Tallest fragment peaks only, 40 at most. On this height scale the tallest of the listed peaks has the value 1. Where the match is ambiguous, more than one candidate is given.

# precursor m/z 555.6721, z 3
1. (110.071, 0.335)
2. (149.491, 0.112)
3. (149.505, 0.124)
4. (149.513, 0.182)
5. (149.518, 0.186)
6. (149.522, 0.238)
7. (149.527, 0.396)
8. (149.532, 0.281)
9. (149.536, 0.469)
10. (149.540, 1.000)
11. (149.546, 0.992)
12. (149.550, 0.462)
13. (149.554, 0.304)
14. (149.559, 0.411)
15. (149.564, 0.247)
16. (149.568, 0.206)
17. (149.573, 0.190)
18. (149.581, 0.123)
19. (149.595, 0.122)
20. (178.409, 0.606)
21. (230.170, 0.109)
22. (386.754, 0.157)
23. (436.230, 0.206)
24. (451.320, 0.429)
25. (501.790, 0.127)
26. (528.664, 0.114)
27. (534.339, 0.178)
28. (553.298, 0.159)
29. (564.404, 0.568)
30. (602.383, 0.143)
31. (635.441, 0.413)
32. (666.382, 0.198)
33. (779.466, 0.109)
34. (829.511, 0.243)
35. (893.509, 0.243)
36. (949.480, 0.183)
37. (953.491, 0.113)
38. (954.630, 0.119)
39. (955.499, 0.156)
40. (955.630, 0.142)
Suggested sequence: [TMTpro]-TM[Oxidation]LINHALK[TMTpro]
Conf.: 99%
Not ruled out: none
Molecular formula: C62[13C]14H131N15[15N]4O19S; Precursor error: +0.3 ppm; Explained intensity: 30%; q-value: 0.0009; Species: Homo sapiens; Observed mass: 1663.994 Da; Order not shown by the fragments: T1-M2
Assignments: 110.071 [H immonium], 386.754 [y4++], 436.230 [internal INHA], 451.320 [y1], 534.339 [precursor-CH4SO+++], 553.298 [b2], 564.404 [y2], 602.383 [b3-CH4SO], 635.441 [y3], 666.382 [b3], 779.466 [b4], 829.511 [b5-CH4SO], 893.509 [b5]

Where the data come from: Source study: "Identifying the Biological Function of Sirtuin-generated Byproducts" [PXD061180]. Sample from Homo sapiens. Peptides were generated by digestion with trypsin. Instrument: Orbitrap Fusion Lumos; fragmentation: HCD.